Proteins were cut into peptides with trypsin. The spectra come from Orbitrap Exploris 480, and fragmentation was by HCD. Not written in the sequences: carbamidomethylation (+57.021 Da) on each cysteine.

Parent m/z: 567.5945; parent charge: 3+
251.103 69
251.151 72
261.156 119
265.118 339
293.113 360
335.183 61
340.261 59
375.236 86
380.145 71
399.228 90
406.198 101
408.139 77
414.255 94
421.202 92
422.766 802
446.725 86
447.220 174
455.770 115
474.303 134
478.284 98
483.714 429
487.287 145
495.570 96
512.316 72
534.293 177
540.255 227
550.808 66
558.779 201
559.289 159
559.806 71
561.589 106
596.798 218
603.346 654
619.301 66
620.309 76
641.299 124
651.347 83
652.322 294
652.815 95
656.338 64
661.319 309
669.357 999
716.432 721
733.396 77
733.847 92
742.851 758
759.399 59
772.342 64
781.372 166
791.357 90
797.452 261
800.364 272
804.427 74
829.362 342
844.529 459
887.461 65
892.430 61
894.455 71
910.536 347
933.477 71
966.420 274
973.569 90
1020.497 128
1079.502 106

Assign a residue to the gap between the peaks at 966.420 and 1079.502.
The gap comes to 113.082. The residue that fits is leucine or isoleucine (L/I), residue mass 113.084.

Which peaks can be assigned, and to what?
742.851 (y14²⁺), 483.714 (y10²⁺), 829.362 (y9), 661.319 (y13²⁺), 966.420 (y10), 800.364 (y15²⁺), 540.255 (y11²⁺), 596.798 (y12²⁺), 447.220 (y5), 641.299 (y7), 261.156 (y3), 561.589 (prec-H2O³⁺), 1079.502 (y11), 406.198 (YEI internal), 495.570 (y14³⁺), 733.847 (y14-H2O²⁺), 791.357 (y15-H2O²⁺), 408.139 (DYE internal), 380.145 (b3), 772.342 (y8)

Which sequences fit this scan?
TDYEILHGMGHGEGGK
Confidence in the match: secure, 99%
Other possibilities: none in contention